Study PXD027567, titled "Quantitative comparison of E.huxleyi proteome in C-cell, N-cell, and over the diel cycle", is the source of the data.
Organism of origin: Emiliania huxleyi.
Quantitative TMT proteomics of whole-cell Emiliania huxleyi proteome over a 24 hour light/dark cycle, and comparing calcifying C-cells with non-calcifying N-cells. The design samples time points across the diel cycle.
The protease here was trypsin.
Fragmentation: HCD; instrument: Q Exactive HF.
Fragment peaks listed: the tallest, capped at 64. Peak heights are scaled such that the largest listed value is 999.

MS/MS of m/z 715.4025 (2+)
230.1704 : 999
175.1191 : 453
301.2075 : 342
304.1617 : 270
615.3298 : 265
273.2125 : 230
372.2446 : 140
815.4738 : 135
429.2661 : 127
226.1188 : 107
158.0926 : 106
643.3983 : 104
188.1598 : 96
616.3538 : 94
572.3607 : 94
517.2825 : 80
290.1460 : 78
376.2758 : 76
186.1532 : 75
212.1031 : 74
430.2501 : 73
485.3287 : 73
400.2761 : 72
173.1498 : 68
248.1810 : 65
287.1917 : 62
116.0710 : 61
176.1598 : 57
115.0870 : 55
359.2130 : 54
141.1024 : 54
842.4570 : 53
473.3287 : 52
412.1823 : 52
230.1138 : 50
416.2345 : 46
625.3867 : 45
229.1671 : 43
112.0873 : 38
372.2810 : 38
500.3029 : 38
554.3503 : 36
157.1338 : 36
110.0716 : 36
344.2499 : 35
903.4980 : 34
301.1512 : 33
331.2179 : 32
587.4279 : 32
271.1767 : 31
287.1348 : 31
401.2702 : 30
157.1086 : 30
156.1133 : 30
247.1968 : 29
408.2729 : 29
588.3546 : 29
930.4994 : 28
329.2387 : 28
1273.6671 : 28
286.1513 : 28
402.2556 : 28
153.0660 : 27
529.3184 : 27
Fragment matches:
175.1191 y1 +R
815.4738 y7
930.4994 y8 +D
301.2075 b1 +(+229.16)-A
429.2661 b2 +Q
500.3029 b3 +A
615.3298 b4 +D
842.4570 b6 +VQ
157.1086 y1-H2O
158.0926 y1-NH3
271.1767 y2-NH3
273.2125 a1
401.2702 a2
301.1512 TQA internal
112.0873 imm(R-NH3)
230.1704 intact tag
Assignment: (+229.16)-AQADVQTQALR
How sure: 0.99
PTMs: a TMT 6/10/11-plex tag on the N-terminus
Molecular formula: C57[13C]4H105N18[15N]O20
Calculated monoisotopic mass: 1428.7888 Da
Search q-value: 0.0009
Neutral mass: 1428.790 Da